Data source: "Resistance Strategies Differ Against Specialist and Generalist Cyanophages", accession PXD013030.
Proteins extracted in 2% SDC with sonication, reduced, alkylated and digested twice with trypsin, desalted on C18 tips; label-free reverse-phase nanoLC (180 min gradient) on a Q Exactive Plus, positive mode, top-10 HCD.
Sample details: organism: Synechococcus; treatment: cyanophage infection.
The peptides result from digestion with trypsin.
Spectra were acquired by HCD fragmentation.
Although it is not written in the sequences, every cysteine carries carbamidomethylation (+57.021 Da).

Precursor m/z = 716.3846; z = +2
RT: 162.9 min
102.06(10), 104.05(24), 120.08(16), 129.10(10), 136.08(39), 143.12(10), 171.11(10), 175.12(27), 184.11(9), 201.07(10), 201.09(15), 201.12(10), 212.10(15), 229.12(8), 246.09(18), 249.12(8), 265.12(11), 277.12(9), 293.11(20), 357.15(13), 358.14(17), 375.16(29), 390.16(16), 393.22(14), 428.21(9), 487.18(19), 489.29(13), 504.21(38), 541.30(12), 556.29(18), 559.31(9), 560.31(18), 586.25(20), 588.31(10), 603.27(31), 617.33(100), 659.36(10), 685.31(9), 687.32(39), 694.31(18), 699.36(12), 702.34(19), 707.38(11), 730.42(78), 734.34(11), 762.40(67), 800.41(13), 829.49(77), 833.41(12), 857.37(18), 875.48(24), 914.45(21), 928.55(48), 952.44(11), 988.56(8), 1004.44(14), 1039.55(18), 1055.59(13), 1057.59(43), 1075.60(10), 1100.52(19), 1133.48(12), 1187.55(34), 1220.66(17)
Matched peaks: 175.12: y1 +R, 560.31: y6, 617.33: y7 +G, 730.42: y8 +I, 829.49: y9 +V, 928.55: y10 +V, 1057.59: y11 +E, 1220.66: y12 +Y, 659.36: y13^2 +P, 212.10: b2 +NP, 375.16: b3 +Y, 504.21: b4 +E, 603.27: b5 +V, 702.34: b6 +V, 357.15: b3-H2O, 358.14: b3-NH3, 487.18: b4-NH3, 586.25: b5-NH3, 685.31: b6-NH3, 184.11: a2, 707.38: p-H2O^2, 143.12: IG-CO internal, 171.11: IG internal, 201.12: LS internal, 229.12: EV internal, 265.12: YE-CO internal, 293.11: YE internal, 390.16: PYE internal, 102.06: imm. E, 136.08: imm. Y
Peptide candidates:
  NPYEVVIGAGGLSR | 99%
Modifications: none
Chemical formula: C63H102N18O20
Calculated mass: 1430.7518 Da
Precursor error: +2.0 ppm
Intensity explained: 58%
Bond coverage: 9 of 13
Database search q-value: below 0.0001
Neutral mass: 1430.755 Da
Order not shown by the fragments: A9-S13